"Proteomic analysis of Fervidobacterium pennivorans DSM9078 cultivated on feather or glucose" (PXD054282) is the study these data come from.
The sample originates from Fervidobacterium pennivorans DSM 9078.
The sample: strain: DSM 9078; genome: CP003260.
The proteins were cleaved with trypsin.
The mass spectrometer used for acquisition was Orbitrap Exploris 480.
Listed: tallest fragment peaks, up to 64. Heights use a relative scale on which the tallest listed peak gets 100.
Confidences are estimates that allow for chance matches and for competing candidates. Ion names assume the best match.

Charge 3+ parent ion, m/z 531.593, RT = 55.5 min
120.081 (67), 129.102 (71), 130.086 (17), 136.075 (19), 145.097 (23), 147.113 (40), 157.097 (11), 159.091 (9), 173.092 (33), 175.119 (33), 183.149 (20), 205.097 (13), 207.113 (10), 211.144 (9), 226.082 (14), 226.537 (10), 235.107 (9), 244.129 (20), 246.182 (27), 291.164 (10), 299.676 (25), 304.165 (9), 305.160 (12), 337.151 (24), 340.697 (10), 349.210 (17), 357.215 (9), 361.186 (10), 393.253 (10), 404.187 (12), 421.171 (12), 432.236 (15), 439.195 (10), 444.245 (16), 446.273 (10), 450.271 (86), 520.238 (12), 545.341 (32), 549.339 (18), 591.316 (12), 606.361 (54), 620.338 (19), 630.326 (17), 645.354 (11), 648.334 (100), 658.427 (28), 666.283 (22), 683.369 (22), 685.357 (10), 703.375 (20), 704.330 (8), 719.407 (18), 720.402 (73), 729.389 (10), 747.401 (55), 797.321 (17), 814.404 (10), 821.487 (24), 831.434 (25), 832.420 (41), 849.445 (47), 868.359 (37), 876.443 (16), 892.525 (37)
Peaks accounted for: 175.119 -> y_1; 404.187 -> y_3; 666.283 -> y_5; 797.321 -> y_6; 868.359 -> y_7; 305.160 -> b_5-NH3 2+; 120.081 -> immonium F
Candidates, best first:
1) HKFNVVAMFDNDR	fairly confident
Monoisotopic mass: 1591.7565 Da; Bond coverage: 5 of 12; Order not shown by the fragments: H1-V6, F9-D10, N11-D12